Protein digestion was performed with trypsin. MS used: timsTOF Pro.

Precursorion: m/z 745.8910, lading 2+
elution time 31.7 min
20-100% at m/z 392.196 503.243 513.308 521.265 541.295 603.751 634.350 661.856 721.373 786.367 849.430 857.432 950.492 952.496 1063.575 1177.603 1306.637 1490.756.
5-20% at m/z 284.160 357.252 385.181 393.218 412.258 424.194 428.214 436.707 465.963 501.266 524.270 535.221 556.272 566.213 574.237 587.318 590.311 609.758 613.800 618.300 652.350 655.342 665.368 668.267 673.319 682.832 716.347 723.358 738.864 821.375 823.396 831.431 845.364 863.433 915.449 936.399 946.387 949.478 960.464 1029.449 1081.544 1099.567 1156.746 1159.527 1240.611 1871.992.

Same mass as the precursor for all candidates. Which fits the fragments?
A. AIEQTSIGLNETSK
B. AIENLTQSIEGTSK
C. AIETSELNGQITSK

The answer is B. Count the b and y ions that match: 2 for A, 12 for B and 3 for C.

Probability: 0.99
Identified fragments:
428.214  b4
503.243  y5-H2O
521.265  y5
524.270  b5-NH3
541.295  b5
634.350  y6
721.373  y7
831.431  y8-H2O
849.430  y8
857.432  b8
950.492  y9
952.496  b9-H2O
1063.575  y10
1081.544  b10-H2O
1099.567  b10
1177.603  y11
1240.611  b12-NH3
1306.637  y12